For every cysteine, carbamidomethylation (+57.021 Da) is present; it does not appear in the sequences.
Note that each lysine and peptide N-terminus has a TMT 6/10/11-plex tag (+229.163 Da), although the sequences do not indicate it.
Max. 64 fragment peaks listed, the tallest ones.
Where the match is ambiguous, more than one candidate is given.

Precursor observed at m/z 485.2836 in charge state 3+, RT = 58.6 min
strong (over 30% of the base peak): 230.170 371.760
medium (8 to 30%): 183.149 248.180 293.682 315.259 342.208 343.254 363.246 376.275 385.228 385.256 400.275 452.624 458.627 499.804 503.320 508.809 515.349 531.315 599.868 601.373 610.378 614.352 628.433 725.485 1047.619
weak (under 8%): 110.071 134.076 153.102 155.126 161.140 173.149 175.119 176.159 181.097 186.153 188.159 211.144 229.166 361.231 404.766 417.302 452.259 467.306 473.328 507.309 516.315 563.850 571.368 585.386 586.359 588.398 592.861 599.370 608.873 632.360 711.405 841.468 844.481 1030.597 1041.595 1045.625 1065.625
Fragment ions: y1 376.28; y4++ 371.76; b1 343.25; b2 400.28; b3 531.32; y2-NH3 515.35; y3-NH3 628.43; y4-NH3 725.49; y4-NH3++ 363.25; y7-H3PO4++ 507.31; b4-H3PO4 614.35; b5-H3PO4 711.41; a1 315.26; a3 503.32; precursor-H3PO4+++ 452.62; whole tag 230.17
Leading candidate: LGMT[Phospho]PIRK
Posterior probability: 99%
Modifications: phosphorylation on T4
Theoretical neutral mass: 1452.8294 Da
Precursor mass error: -0.3 ppm
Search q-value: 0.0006
Measured neutral mass: 1452.829 Da

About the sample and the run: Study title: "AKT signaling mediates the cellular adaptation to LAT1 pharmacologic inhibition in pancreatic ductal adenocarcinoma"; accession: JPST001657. Sample organism: Homo sapiens. Digest: trypsin. Analysis was carried out on Q Exactive.